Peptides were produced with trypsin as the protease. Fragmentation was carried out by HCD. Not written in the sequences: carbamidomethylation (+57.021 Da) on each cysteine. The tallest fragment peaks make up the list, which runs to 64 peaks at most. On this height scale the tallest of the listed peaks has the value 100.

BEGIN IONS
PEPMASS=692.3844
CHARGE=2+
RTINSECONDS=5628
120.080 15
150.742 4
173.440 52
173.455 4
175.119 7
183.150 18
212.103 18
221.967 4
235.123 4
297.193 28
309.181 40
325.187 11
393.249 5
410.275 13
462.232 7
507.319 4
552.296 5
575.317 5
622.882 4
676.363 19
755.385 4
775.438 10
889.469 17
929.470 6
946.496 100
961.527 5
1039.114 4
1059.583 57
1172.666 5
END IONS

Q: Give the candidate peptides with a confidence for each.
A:
1. GGPILGNVTISAER: 99%

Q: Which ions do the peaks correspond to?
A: 175.119 y1, 212.103 b3, 297.193 a4, 325.187 b4, 462.232 y4, 575.317 y5, 676.363 y6, 775.438 y7, 889.469 y8, 929.470 y9-NH3, 946.496 y9, 1059.583 y10, 1172.666 y11

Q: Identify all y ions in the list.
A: y1, y4, y5, y6, y7, y8, y9, y10 and y11.